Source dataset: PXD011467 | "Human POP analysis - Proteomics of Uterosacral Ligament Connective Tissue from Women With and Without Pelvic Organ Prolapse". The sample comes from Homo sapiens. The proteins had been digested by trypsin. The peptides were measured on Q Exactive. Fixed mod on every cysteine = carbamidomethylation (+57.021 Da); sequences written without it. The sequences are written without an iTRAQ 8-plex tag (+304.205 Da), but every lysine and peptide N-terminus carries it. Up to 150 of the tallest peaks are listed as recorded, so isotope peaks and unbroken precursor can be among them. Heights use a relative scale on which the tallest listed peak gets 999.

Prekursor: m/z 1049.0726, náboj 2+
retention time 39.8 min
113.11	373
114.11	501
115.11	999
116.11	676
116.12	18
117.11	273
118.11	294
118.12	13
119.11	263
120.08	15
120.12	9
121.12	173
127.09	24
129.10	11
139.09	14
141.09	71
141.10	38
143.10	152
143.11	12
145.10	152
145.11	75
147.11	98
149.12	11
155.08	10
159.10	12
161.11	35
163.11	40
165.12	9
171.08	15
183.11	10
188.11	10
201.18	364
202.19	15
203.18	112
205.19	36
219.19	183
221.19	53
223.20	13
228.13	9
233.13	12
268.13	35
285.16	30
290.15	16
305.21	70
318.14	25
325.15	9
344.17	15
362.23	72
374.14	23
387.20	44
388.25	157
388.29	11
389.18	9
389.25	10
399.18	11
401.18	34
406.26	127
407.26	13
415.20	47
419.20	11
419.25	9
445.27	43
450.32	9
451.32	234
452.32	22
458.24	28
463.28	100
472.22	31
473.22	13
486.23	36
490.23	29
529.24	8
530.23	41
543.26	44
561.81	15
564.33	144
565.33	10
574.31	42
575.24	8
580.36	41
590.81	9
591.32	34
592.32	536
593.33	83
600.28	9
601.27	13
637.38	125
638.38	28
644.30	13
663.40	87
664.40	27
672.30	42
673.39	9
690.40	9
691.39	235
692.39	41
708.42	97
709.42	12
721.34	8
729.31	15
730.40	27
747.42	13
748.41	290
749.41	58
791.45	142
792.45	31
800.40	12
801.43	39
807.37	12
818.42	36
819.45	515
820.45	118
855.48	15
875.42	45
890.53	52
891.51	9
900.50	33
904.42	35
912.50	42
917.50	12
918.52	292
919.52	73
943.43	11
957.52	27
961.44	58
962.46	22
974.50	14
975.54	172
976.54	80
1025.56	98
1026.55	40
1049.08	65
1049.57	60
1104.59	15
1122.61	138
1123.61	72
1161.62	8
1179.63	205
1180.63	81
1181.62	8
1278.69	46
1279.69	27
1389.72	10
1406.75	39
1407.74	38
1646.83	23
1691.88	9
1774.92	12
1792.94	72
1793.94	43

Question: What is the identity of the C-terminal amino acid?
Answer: Lysine, symbol K.

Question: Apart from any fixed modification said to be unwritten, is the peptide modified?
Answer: Yes. Mods: oxidation on P10.

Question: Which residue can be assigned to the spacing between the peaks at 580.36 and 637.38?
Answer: The match is glycine (G): gap 57.02, residue mass 57.02.

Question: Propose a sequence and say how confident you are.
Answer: TGEVGAVGPP[Oxidation]GFAGEK - 90%

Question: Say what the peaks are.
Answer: 113.11 (tag reporter) | 114.11 (tag reporter) | 115.11 (tag reporter) | 116.11 (tag reporter) | 116.12 (tag reporter) | 117.11 (tag reporter) | 118.11 (tag reporter) | 118.12 (tag reporter) | 119.11 (tag reporter) | 120.12 (tag reporter) | 121.12 (tag reporter) | 127.09 (int(GP-CO)) | 155.08 (int(GP)) | 171.08 (int(P[Oxidation]G)) | 228.13 (int(VGA)) | 268.13 (int(GPP[Oxidation])) | 285.16 (int(GAVG)) | 305.21 (whole tag) | 318.14 (int(P[Oxidation]GF)) | 325.15 (int(GPP[Oxidation]G)) | 406.26 (b1) | 407.26 (b1 13C) | 415.20 (int(PP[Oxidation]GF)) | 445.27 (b2-H2O) | 451.32 (y1) | 452.32 (y1 13C) | 463.28 (b2) | 486.23 (int(PP[Oxidation]GFA)) | 543.26 (int(PP[Oxidation]GFAG)) | 561.81 (y8++) | 564.33 (a3) | 565.33 (a3 13C) | 574.31 (b3-H2O) | 575.24 (int(P[Oxidation]GFAGE)) | 580.36 (y2) | 592.32 (b3) | 593.33 (b3 13C) | 637.38 (y3) | 638.38 (y3 13C) | 663.40 (a4) | 664.40 (a4 13C) | 673.39 (b4-H2O) | 691.39 (b4) | 692.39 (b4 13C) | 708.42 (y4) | 709.42 (y4 13C) | 730.40 (b5-H2O) | 748.41 (b5) | 749.41 (b5 13C) | 791.45 (a6) | 792.45 (a6 13C) | 801.43 (b6-H2O) | 819.45 (b6) | 820.45 (b6 13C) | 855.48 (y5) | 890.53 (a7) | 900.50 (b7-H2O) | 912.50 (y6) | 918.52 (b7) | 919.52 (b7 13C) | 957.52 (b8-H2O) | 975.54 (b8) | 976.54 (b8 13C) | 1025.56 (y7) | 1049.08 (precursor++) | 1049.57 (precursor++ 13C) | 1104.59 (y8-H2O) | 1122.61 (y8) | 1123.61 (y8 13C) | 1161.62 (y9-H2O) | 1179.63 (y9) | 1180.63 (y9 13C) | 1278.69 (y10) | 1279.69 (y10 13C) | 1389.72 (b12) | 1406.75 (y12) | 1646.83 (b15) | 1691.88 (y15)